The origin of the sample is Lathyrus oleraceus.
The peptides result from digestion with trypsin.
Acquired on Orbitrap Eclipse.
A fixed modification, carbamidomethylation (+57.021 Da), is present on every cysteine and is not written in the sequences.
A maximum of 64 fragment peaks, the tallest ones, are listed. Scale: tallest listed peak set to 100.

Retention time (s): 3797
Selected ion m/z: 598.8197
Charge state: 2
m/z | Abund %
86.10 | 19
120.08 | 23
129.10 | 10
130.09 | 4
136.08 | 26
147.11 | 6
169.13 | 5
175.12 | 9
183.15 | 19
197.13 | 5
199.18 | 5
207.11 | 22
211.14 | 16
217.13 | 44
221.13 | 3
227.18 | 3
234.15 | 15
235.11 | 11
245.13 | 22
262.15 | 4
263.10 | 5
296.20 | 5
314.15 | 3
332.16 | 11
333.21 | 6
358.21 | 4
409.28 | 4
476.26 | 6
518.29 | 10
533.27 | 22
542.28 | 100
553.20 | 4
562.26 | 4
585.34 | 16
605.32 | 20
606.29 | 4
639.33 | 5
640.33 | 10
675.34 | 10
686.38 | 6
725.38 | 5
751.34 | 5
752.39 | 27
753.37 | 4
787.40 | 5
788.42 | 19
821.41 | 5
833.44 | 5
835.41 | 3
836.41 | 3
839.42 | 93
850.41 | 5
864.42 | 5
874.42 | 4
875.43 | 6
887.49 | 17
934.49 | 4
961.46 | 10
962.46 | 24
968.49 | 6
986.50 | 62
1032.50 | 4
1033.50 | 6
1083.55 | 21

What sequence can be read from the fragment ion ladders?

Charge 2+ and m/z 598.8197 put the neutral mass of the precursor at 1195.625 Da.

In the y series, reading runs from the C-terminus and begins at water plus a proton (19.018):
y1 147.11: +128.09 = K
y2 234.15: +87.04 = S
y3 333.21: +99.06 = V
y5 518.29: +185.08 = a gap that fits A + N, or G + Q (order open)
y6 605.32: +87.03 = S
y7 752.39: +147.07 = F
y8 839.42: +87.03 = S
y9 986.50: +147.08 = F
y10 1083.55: +97.05 = P
MH+ exceeds the last y ion by 113.08, corresponding to L/I

b series read N-terminus first; origin at a proton (1.007):
b2 211.14: +210.13 = a gap that fits L/I + P (order open)
b3 358.21: +147.07 = F
b 864.42: +506.21 = an unread stretch
Mass difference, last b ion to MH+ minus H2O: 314.20 = an unread stretch

Result: LPFSFS[185.08 Da]VSK, incomplete where a mass is shown. Each L may be isoleucine.

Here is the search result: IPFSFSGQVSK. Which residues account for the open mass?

185.08: GQ, 185.080 by calculation
Peptide mass: 1195.624 Da (calculated).

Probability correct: 0.99
Fragment annotation: 542.28 -> y10²⁺; 839.42 -> y8; 986.50 -> y9; 217.13 -> internal PF-CO; 752.39 -> y7; 120.08 -> imm F; 207.11 -> internal FS-CO; 533.27 -> y10-H2O²⁺; 245.13 -> internal PF; 1083.55 -> y10; 605.32 -> y6; 86.10 -> imm L/I; 183.15 -> a2; 211.14 -> b2; 234.15 -> y2; 235.11 -> internal FS; 332.16 -> internal PFS; 518.29 -> y5; 129.10 -> y1-H2O; 1033.50 -> b10-NH3; 968.49 -> y9-H2O; 147.11 -> y1; 333.21 -> y3; 864.42 -> b8; 130.09 -> y1-NH3; 358.21 -> b3; 314.15 -> internal PFS-H2O